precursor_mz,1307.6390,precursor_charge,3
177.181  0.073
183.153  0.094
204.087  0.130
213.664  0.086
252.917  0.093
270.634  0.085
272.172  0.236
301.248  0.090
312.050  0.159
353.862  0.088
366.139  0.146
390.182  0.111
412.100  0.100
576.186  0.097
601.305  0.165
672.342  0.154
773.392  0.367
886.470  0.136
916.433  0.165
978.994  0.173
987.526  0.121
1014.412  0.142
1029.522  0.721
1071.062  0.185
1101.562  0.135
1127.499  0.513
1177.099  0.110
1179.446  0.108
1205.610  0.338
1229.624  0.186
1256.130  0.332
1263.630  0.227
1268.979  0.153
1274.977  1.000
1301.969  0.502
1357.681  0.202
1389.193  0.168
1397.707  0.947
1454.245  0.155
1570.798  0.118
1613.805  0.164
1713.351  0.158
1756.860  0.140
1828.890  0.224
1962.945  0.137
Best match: KIS(ph)SSNSTEIPSVTGPDALKSQQQQQNTITATNNPR
Certainty: 30%
Other contenders: KISS(ph)SNSTEIPSVTGPDALKSQQQQQNTITATNNPR (30%); KISSS(ph)NSTEIPSVTGPDALKSQQQQQNTITATNNPR (15%); KISSSNS(ph)TEIPSVTGPDALKSQQQQQNTITATNNPR (15%)
Too few site-determining ions to place the modification firmly.
Ions assigned (best match): 272.17 y2, 601.31 y5, 672.34 y6, 773.39 y7, 886.47 y8, 916.43 b9-H3PO4, 978.99 y17++, 987.53 y9, 1014.41 b9, 1029.52 b10-H3PO4, 1071.06 y19++, 1101.56 y10, 1127.50 b10, 1177.10 y21++, 1205.61 y22++, 1229.62 y11, 1256.13 y23++, 1274.98 p-H3PO4+++, 1301.97 p-NH3+++, 1357.68 y12, 1389.19 y26-NH3++, 1397.71 y26++, 1454.25 y27++, 1613.81 y14, 1713.35 y32++, 1756.86 y33++, 1828.89 y16

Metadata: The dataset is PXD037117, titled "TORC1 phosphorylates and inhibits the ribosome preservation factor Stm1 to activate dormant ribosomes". The study's record names Saccharomyces cerevisiae and Homo sapiens. The sample: extract: phosphopeptides (Fe(III)-IMAC enrichment). The spectra were recorded on Orbitrap Fusion Lumos.